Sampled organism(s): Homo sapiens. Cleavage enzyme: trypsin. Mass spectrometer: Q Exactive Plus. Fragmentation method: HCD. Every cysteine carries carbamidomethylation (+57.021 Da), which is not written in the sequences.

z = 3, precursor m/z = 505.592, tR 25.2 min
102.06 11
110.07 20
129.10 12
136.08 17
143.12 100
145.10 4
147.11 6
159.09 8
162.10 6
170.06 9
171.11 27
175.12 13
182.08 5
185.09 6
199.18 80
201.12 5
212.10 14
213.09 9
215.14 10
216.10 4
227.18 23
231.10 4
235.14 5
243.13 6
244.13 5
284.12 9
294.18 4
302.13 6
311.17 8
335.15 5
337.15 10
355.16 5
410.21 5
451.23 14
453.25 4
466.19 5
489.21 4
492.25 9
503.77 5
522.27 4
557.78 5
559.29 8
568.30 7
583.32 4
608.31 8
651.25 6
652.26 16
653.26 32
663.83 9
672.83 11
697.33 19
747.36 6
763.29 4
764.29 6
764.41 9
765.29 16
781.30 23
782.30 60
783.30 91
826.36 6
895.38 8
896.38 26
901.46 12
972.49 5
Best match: AVETAAAHGSKPNVY (confidence 99%)
PTMs: none
Chemical formula: C66H103N19O22
Share of listed intensity explained: 31%
Cleavages seen: 8 of 14
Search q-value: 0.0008
Source protein: Protein-glutamine gamma-glutamyltransferase K (TGM1, P22735)
Observed mass: 1513.754 Da
Order taken from the database: A1-V2, H8-K11, P12-V14
Annotated peaks: 102.06 -> imm. E, 110.07 -> imm. H, 136.08 -> imm. Y, 143.12 -> a2, 171.11 -> b2, 182.08 -> y1, 284.12 -> int. ETA-H2O, 302.13 -> int. ETA, 311.17 -> int. PNV, 410.21 -> int. HGSK, 451.23 -> y8 2+, 492.25 -> y4, 522.27 -> y10 2+, 557.78 -> y11 2+, 608.31 -> y12 2+, 663.83 -> y13-H2O 2+, 672.83 -> y13 2+, 901.46 -> y8, 972.49 -> y9